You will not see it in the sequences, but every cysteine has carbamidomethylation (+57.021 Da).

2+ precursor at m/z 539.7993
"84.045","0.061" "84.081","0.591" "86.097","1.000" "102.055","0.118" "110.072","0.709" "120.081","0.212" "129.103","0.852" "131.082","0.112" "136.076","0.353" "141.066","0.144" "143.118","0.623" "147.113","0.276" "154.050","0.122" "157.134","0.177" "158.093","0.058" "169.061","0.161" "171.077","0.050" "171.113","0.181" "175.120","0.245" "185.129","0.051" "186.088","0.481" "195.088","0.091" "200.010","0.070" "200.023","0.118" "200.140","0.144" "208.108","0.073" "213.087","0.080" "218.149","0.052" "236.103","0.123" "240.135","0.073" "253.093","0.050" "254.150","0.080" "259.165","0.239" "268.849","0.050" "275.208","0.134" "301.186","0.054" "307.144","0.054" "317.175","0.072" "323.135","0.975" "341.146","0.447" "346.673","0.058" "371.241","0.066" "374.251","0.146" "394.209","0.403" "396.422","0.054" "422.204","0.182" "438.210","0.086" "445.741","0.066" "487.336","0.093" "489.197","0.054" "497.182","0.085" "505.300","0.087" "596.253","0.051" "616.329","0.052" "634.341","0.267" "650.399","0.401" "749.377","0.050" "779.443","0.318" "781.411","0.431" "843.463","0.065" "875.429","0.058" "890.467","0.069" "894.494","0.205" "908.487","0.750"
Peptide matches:
  AVEEYIAKR: very strong, 99%
Molecular formula: C48H79N13O15; Theoretical neutral mass: 1077.5819 Da; Error: +2.0 ppm; Intensity explained: 37%; Cleavages seen: 6 of 8; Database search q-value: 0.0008; From protein: Uncharacterized protein (TPHV1_510029, A0A0B7GZA2); Position in protein: 138-146; Measured neutral mass: 1077.584 Da
Fragment ions:
"84.045","0.061"(imm E-H2O) "84.081","0.591"(imm K-NH3) "86.097","1.000"(imm L/I) "102.055","0.118"(imm E) "110.072","0.709"(?) "120.081","0.212"(?) "129.103","0.852"(?) "131.082","0.112"(?) "136.076","0.353"(imm Y) "141.066","0.144"(?) "143.118","0.623"(a2) "147.113","0.276"(?) "154.050","0.122"(?) "157.134","0.177"(?) "158.093","0.058"(y1-NH3) "169.061","0.161"(?) "171.077","0.050"(?) "171.113","0.181"(b2) "175.120","0.245"(y1) "185.129","0.051"(?) "186.088","0.481"(?) "195.088","0.091"(?) "200.010","0.070"(?) "200.023","0.118"(?) "200.140","0.144"(?) "208.108","0.073"(?) "213.087","0.080"(?) "218.149","0.052"(?) "236.103","0.123"(?) "240.135","0.073"(?) "253.093","0.050"(?) "254.150","0.080"(?) "259.165","0.239"(?) "268.849","0.050"(?) "275.208","0.134"(?) "301.186","0.054"(?) "307.144","0.054"(?) "317.175","0.072"(?) "323.135","0.975"(?) "341.146","0.447"(?) "346.673","0.058"(?) "371.241","0.066"(?) "374.251","0.146"(y3) "394.209","0.403"(?) "396.422","0.054"(?) "422.204","0.182"(?) "438.210","0.086"(?) "445.741","0.066"(y7-H2O^2) "487.336","0.093"(y4) "489.197","0.054"(?) "497.182","0.085"(?) "505.300","0.087"(?) "596.253","0.051"(?) "616.329","0.052"(?) "634.341","0.267"(?) "650.399","0.401"(y5) "749.377","0.050"(?) "779.443","0.318"(y6) "781.411","0.431"(?) "843.463","0.065"(?) "875.429","0.058"(?) "890.467","0.069"(y7-H2O) "894.494","0.205"(?) "908.487","0.750"(y7)
Probably mixed in: ANLFETEKK [z=2] - 147.11 = y1, 186.09 = b2, 275.21 = y2, 505.30 = y4, 634.34 = y5, 781.41 = y6, 894.49 = y7

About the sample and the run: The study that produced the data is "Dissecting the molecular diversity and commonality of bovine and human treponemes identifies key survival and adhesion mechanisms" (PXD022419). Experimental condition: organism: Treponema phagedenis; material: cell pellet. The proteins had been digested by trypsin. Acquisition instrument: Q Exactive.